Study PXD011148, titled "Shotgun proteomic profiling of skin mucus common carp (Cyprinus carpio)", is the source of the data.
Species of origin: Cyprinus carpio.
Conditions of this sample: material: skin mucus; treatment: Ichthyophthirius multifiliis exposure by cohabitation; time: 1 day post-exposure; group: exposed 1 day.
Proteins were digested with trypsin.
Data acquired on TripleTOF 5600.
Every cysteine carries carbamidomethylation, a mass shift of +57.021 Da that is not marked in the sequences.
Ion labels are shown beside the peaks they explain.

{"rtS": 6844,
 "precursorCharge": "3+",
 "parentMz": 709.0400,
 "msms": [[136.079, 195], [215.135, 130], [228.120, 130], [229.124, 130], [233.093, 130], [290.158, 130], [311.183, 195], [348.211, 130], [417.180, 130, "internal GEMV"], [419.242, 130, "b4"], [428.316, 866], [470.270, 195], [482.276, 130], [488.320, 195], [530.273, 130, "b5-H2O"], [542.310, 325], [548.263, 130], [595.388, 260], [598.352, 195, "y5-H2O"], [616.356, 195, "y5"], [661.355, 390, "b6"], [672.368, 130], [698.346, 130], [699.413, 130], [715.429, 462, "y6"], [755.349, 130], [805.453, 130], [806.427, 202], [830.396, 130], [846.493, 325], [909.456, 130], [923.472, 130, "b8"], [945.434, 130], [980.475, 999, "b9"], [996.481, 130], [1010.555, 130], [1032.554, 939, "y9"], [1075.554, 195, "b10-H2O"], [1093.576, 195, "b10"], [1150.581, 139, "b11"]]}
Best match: APLHEIFDGIGEMVQEVLK - 90%
Modified residues: none | Precursor mass error: +2.7 ppm | Intensity explained: 45% | Bond coverage: 8 of 18 | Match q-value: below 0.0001 | Protein match: Glutamine amidotransferase-like class 1 domain-containing protein 3A, mitochondrial (zgc:162944, A0A8C2C833) | Position in protein: 204-222 | Organism: Cyprinus carpio | Stretches of unproven order: A1-H4, E5-I6, F7-D8, E12-M13, Q15-K19